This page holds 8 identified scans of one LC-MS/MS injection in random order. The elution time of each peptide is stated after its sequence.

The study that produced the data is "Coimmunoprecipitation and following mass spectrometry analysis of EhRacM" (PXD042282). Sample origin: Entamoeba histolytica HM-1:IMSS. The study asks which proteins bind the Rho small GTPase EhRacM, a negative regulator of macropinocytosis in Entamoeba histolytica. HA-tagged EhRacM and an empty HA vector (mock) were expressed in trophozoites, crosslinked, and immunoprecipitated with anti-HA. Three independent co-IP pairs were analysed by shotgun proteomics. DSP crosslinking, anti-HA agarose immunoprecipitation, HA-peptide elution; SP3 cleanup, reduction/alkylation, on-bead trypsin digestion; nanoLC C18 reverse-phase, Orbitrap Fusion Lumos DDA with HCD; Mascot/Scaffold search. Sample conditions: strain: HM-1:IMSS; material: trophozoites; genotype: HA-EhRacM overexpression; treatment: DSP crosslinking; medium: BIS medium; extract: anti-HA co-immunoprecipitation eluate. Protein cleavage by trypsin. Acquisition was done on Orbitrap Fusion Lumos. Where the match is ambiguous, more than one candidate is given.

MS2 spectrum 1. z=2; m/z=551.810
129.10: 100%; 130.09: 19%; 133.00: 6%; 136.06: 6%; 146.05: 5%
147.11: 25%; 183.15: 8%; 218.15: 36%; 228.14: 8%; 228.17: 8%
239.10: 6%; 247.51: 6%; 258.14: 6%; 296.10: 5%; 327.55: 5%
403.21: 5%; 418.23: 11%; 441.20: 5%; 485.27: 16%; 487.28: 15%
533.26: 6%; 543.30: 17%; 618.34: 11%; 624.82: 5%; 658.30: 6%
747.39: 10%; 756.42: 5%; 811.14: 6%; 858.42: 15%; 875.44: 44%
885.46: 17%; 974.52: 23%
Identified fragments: y1-H2O (129.10), y1-NH3 (130.09), y1 (147.11), y2 (218.15), VQ internal (228.14), b2 (228.17), y4 (418.23), b4 (485.27), p-NH3 2+ (543.30), y6 (618.34), y7 (747.39), b7 (756.42), y8-NH3 (858.42), y8 (875.44), b8 (885.46), y9 (974.52)
Candidate sequences:
#1 KVQESIAEAK (prob. 99%)
RT: 23.0 min

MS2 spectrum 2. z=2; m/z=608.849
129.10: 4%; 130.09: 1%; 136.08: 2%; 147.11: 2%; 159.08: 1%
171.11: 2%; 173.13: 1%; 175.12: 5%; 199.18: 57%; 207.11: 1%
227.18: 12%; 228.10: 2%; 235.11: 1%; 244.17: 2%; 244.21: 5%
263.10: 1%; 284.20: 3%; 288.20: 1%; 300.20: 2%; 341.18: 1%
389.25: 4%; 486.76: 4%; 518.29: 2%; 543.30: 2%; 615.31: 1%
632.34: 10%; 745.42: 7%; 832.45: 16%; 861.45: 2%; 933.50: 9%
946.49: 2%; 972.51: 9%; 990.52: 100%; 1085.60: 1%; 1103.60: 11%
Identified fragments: GT internal (159.08), IG internal (171.11), y1 (175.12), a2 (199.18), b2 (227.18), b3 (284.20), y2 (288.20), y3 (389.25), y9-H2O 2+ (486.76), y4 (518.29), y10-H2O 2+ (543.30), y5-NH3 (615.31), y5 (632.34), y6 (745.42), y7 (832.45), y8 (933.50), y9-H2O (972.51), y9 (990.52), y10-H2O (1085.60), y10 (1103.60)
Candidate sequences:
#1 IIGTSLNETLR (prob. 99%)
RT: 54.3 min

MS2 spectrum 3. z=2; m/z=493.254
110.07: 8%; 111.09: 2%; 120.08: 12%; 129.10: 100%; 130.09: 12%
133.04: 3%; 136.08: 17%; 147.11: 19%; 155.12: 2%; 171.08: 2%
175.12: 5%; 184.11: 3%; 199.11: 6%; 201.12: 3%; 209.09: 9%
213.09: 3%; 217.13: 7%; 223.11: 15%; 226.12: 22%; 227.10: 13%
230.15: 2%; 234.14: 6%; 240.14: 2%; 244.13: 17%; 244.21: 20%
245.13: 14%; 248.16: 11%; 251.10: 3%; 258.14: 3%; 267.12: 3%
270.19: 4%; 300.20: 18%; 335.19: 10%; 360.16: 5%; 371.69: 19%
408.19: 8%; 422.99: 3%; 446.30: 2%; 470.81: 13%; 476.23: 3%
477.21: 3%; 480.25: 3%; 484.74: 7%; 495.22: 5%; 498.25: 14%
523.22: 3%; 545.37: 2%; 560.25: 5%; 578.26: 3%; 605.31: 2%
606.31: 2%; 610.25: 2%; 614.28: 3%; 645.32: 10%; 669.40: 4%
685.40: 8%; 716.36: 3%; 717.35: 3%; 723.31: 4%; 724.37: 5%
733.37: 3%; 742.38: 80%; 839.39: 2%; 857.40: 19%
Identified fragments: F immonium (120.08), y1-H2O (129.10), y1-NH3 (130.09), Y immonium (136.08), y1 (147.11), DP internal (213.09), PF-CO internal (217.13), YS-CO internal (223.11), b2-H2O (226.12), b2-NH3 (227.10), y2-H2O (230.15), b2 (244.13), PF internal (245.13), y2 (248.16), YS internal (251.10), y3 (335.19), DPF internal (360.16), y6 2+ (371.69), PFY internal (408.19), y4-H2O (480.25), p-NH3 2+ (484.74), PFYS internal (495.22), y4 (498.25), DPFY internal (523.22), y5 (645.32), y6-H2O (724.37), y6 (742.38), b7 (839.39), y7 (857.40)
Candidate sequences:
#1 KDPFYSTK (prob. 99%)
RT: 30.4 min

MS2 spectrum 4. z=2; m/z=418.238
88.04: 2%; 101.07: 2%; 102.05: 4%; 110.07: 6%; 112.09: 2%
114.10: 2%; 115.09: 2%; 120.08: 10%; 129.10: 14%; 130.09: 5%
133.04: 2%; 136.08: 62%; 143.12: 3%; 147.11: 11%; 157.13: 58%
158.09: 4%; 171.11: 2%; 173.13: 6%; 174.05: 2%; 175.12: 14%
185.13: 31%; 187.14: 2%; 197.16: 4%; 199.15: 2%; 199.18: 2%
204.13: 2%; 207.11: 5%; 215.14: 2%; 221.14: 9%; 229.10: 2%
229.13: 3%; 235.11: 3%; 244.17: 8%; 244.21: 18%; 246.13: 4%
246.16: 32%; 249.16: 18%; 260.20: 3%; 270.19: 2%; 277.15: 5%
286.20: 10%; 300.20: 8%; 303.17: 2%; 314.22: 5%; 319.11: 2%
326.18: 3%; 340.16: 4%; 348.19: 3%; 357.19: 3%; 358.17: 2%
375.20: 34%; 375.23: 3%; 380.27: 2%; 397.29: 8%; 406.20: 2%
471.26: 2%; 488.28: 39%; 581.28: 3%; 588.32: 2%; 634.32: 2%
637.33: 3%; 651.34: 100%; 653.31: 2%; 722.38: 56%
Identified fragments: E immonium (102.05), R-NH3 immonium (112.09), Y immonium (136.08), a2 (157.13), y1-NH3 (158.09), y1 (175.12), b2 (185.13), AY-CO internal (207.11), y2-NH3 (229.13), AY internal (235.11), y2 (246.16), YI-CO internal (249.16), YI internal (277.15), y5 2+ (326.18), b3 (348.19), y3-H2O (357.19), y3-NH3 (358.17), y3 (375.20), YIE internal (406.20), y4-NH3 (471.26), y4 (488.28), y5-NH3 (634.32), y5 (651.34), y6 (722.38)
Candidate sequences:
#1 LAYIEAR (prob. 99%)
RT: 41.2 min

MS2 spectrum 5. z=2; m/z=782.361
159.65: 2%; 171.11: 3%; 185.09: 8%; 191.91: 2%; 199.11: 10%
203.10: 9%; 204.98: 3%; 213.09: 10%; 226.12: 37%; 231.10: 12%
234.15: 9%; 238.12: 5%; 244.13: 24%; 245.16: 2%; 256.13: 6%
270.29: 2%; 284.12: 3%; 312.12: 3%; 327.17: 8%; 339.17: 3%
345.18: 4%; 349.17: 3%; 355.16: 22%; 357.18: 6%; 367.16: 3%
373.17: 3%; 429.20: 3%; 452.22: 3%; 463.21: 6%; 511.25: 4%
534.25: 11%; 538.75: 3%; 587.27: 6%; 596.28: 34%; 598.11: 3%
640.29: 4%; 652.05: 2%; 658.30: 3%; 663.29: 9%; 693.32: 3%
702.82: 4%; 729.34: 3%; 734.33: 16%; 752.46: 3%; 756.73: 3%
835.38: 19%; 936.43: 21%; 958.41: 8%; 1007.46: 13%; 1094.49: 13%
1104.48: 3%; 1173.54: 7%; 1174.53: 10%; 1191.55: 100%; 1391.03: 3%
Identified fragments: PS internal (185.09), TT internal (203.10), TE-H2O internal (213.09), b3-H2O (226.12), TE internal (231.10), y2 (234.15), PSA-H2O internal (238.12), b3 (244.13), PSA internal (256.13), a4 (345.18), y3 (349.17), b4-H2O (355.16), PSAT internal (357.18), b4 (373.17), b5-H2O (452.22), y4 (463.21), y5 (534.25), y11-H2O 2+ (538.75), y12-H2O 2+ (587.27), y12 2+ (596.28), y6 (663.29), b8 (729.34), y7 (734.33), y8 (835.38), y9 (936.43), y10 (1007.46), y11 (1094.49), y12-H2O (1173.54), y12-NH3 (1174.53), y12 (1191.55)
Candidate sequences:
#1 AATEPSATTAEANDSK (prob. 99%)
RT: 25.7 min

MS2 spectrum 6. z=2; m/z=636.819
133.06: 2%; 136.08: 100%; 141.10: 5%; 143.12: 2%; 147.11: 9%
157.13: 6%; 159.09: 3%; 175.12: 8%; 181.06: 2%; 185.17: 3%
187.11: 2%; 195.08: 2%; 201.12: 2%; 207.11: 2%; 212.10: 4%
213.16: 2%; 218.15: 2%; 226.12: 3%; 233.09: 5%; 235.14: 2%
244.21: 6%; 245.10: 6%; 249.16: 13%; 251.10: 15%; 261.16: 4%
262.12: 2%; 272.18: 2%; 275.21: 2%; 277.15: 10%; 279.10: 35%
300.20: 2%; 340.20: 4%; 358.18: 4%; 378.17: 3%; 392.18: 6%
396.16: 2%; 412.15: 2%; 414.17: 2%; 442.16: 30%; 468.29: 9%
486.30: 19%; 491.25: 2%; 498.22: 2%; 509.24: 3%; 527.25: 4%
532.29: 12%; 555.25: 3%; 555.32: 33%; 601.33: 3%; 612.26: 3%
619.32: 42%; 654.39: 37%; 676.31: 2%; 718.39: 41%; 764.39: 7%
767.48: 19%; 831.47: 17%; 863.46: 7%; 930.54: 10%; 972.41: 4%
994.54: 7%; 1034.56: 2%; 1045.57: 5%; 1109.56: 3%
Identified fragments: Y immonium (136.08), y1 (175.12), LV-CO internal (185.17), VS internal (187.11), LV internal (213.16), YL-CO internal (249.16), a2 (251.10), YL internal (277.15), b2 (279.10), PLM[Oxidation] internal (358.18), DYL internal (392.18), a3 (414.17), b3 (442.16), y4-CH4SO (468.29), DYLV internal (491.25), a4 (527.25), y4 (532.29), b4 (555.25), y5-CH4SO (555.32), y5 (619.32), y6-CH4SO (654.39), y6 (718.39), y7-CH4SO (767.48), y7 (831.47), y8-CH4SO (930.54), y8 (994.54), y9-CH4SO (1045.57), y9 (1109.56)
Candidate sequences:
#1 YDYLVSPLM[Oxidation]R (prob. 99%)
Likely co-fragmented peptide: NPGEDVFNGLVYDPNKK [z=3] - y1 (147.11), b2 (212.10), y2 (275.21), y4 (486.30), y5 (601.33), b6 (612.26), y6 (764.39), y7 (863.46)
RT: 63.8 min

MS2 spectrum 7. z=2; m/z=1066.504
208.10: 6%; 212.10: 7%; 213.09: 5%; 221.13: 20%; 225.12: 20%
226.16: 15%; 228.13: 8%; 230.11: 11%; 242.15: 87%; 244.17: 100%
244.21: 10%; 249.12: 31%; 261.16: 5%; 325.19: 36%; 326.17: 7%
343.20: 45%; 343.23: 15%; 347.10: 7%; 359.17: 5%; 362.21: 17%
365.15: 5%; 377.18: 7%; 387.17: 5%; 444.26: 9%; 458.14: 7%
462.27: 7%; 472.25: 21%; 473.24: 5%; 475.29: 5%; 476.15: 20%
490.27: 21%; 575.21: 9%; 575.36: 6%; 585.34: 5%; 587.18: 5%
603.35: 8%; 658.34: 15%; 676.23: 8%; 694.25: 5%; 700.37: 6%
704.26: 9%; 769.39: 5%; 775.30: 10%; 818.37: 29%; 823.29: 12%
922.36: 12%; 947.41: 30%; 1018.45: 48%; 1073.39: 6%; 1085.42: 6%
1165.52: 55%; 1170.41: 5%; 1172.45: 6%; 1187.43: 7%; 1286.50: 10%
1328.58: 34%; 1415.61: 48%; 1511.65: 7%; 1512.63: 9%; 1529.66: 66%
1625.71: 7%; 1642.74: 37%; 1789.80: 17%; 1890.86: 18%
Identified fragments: QT-H2O internal (212.10), TF-CO internal (221.13), b2-NH3 (225.12), y2-H2O (226.16), LN internal (228.13), QT internal (230.11), b2 (242.15), y2 (244.17), TF internal (249.12), FL internal (261.16), b3-H2O (325.19), b3-NH3 (326.17), b3 (343.20), y3 (343.23), EC[Carbamidomethyl]G internal (347.10), QTF-H2O internal (359.17), TFL internal (362.21), NSY internal (365.15), QTF internal (377.18), a4 (462.27), b4-H2O (472.25), b4-NH3 (473.24), EC[Carbamidomethyl]GE internal (476.15), b4 (490.27), a5 (575.36), b5-H2O (585.34), b5 (603.35), y6 (658.34), b6-NH3 (700.37), y7 (818.37), y8 (947.41), y9 (1018.45), y10 (1165.52), y11 (1328.58), y12 (1415.61), y13-H2O (1511.65), y13-NH3 (1512.63), y13 (1529.66), y14-NH3 (1625.71), y14 (1642.74), y16 (1890.86)
Candidate sequences:
#1 LQTFLNSYFAEC[Carbamidomethyl]GEEVPK (prob. 99%)
RT: 76.2 min

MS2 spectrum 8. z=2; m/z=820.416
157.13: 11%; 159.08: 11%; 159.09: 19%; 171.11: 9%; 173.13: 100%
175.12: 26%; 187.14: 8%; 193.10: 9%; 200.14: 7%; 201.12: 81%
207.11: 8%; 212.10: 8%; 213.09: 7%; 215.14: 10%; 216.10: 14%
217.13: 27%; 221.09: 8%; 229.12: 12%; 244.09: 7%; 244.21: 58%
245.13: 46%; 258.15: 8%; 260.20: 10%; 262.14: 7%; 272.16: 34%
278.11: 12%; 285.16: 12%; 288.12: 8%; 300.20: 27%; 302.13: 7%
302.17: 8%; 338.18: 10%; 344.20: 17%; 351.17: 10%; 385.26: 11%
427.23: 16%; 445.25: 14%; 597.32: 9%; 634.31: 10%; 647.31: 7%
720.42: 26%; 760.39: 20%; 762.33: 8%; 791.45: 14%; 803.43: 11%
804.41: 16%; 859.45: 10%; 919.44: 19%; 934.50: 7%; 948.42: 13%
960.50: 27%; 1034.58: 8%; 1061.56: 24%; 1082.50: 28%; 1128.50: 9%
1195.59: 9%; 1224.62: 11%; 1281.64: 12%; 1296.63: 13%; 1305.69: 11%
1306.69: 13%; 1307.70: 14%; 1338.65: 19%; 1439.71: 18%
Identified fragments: a2 (173.13), b2 (201.12), TGG internal (216.10), y2 (260.20), GGY internal (278.11), b3 (302.17), y5 (597.32), y6 (760.39), y7 (859.45), y8 (960.50), y9 (1061.56), y10 (1224.62), y11 (1281.64), y12 (1338.65), y13 (1439.71)
Candidate sequences:
#1 SLTGGYTTVYSSYLK (prob. 99%)
Likely co-fragmented peptide: SLAAYTEATEISNAELAPTHPIR [z=3] - y1 (175.12), b3 (272.16), y3 (385.26), y6 (720.42), y7 (791.45), y12 (1305.69)
RT: 66.5 min